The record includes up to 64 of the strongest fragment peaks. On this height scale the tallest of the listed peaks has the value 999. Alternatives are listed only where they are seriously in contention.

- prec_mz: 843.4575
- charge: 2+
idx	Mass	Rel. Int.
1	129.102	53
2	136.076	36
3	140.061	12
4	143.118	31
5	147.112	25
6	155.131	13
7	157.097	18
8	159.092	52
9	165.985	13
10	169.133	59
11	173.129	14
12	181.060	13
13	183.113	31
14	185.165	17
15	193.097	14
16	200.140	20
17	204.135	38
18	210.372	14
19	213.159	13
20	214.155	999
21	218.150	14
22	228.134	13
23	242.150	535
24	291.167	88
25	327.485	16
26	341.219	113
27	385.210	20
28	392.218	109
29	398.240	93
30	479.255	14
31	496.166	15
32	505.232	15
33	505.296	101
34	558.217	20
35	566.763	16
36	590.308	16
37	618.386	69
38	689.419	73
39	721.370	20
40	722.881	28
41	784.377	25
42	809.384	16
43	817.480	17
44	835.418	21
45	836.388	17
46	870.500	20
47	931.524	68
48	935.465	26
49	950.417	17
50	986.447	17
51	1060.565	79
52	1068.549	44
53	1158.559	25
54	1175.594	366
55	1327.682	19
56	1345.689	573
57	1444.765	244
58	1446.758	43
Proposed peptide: [Carbamidomethyl]-AIVGIDENQALLTSGK
P(correct): 65%
Alternative assignments: other - 35%
Marked peaks:
y1-18	129.102
y1	147.112
int(VG)	157.097
int(IV-28)	185.165
y2	204.135
int(IV)	213.159
a2	214.155
b2	242.150
y3	291.167
b3	341.219
int(VGID)	385.210
y4	392.218
b4	398.240
y5	505.296
y6	618.386
y7	689.419
y14^2	722.881
y8	817.480
y9	931.524
y10	1060.565
y11-17	1158.559
y11	1175.594
y13-18	1327.682
y13	1345.689
y14	1444.765

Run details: Source organism: Flavobacterium johnsoniae. Conditions of this sample: strain: CJ1827 (streptomycin-resistant derivative of ATCC 17061); material: cell lysate; medium: Casitone Yeast Extract (CYE); extract: anti-GFP co-immunoprecipitation after DSSO cross-linking. enzyme=trypsin. Spectra from Q Exactive Plus. Fragments with a clear isotope pattern were recalculated as singly charged ions.